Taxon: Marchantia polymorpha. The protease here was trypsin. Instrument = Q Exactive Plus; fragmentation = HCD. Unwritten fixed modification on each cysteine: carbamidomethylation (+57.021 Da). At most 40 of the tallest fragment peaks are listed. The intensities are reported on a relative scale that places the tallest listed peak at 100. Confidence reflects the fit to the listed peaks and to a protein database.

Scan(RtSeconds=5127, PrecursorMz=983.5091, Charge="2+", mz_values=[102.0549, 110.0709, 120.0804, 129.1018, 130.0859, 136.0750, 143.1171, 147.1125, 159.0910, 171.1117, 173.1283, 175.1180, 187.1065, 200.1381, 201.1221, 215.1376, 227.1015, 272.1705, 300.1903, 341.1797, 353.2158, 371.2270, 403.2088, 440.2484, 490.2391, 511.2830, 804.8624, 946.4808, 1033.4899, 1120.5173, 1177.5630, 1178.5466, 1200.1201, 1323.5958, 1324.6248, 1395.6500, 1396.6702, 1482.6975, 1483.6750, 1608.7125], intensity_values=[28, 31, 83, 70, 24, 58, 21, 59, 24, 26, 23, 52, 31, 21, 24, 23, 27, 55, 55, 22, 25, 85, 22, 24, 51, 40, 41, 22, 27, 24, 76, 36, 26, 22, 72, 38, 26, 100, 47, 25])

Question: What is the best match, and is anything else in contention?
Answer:
* SVLAISAFGSSNAGTISMPR: 0.99

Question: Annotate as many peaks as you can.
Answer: {"y15": 1482.70, "b4": 371.23, "imm. F": 120.08, "y12": 1177.56, "y13": 1324.62, "b3": 300.19, "y2": 272.17, "y1": 175.12, "y4": 490.24, "y14": 1395.65, "b2": 187.11, "y10": 1033.49, "b4-H2O": 353.22, "y11": 1120.52, "internal IS": 201.12, "internal IS-CO": 173.13, "internal TI": 215.14, "y9": 946.48, "y3": 403.21}

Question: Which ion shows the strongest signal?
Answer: What appears at m/z 1482.6975 is y15, namely the last 15 residues (SAFGSSNAGTISMPR), charge 1+.

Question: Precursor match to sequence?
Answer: Computed m/z 983.5068, giving +2.4 ppm error.

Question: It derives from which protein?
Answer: Germin-like protein (AXG93_1953s1230, A0A176VRY0), residues 150 to 169 (shared; other genes: 3).

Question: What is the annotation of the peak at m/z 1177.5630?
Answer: The ion at m/z 1177.5630 is y12, corresponding to the last 12 residues (GSSNAGTISMPR), charge 1+.